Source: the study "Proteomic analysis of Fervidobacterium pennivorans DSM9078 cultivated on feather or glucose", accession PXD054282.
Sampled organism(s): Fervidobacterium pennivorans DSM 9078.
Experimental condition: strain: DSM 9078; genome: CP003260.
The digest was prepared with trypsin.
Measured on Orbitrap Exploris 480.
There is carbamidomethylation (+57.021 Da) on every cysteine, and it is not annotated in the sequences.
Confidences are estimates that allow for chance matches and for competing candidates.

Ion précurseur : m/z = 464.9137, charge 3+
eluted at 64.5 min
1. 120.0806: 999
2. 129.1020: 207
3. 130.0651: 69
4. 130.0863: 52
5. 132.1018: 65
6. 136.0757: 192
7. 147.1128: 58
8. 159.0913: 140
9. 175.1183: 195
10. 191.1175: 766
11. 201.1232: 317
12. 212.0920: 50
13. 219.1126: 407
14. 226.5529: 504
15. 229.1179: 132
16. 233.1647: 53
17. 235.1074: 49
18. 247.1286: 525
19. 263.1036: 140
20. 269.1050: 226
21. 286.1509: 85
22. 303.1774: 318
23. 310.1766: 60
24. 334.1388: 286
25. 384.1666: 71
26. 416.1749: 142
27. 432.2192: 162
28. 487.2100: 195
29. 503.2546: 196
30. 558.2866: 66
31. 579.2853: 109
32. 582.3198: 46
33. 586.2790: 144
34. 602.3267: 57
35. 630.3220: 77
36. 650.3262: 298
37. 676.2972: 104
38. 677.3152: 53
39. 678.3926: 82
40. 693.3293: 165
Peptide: SKDIWIFAEQR, 99%
Modified residues: none; Formula: C64H97N17O18; Matched intensity: 32%; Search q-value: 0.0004; From protein: Electron transfer flavoprotein, alpha subunit (Ferpe_0710, H9UBE0); Location: 2-12; Stretches of unproven order: S1-W5
Annotated peaks: 120.0806 -> immonium F, 159.0913 -> immonium W, 175.1183 -> y1, 286.1509 -> y2-NH3, 303.1774 -> y2, 432.2192 -> y3, 503.2546 -> y4, 602.3267 -> a5, 630.3220 -> b5, 650.3262 -> y5
Probable co-eluting peptide: MHFAVINFEQR, charge 3, m/z 464.57; its peaks: 269.1050 -> b2, 416.1749 -> b3, 487.2100 -> b4, 579.2853 -> y4, 586.2790 -> b5, 693.3293 -> y5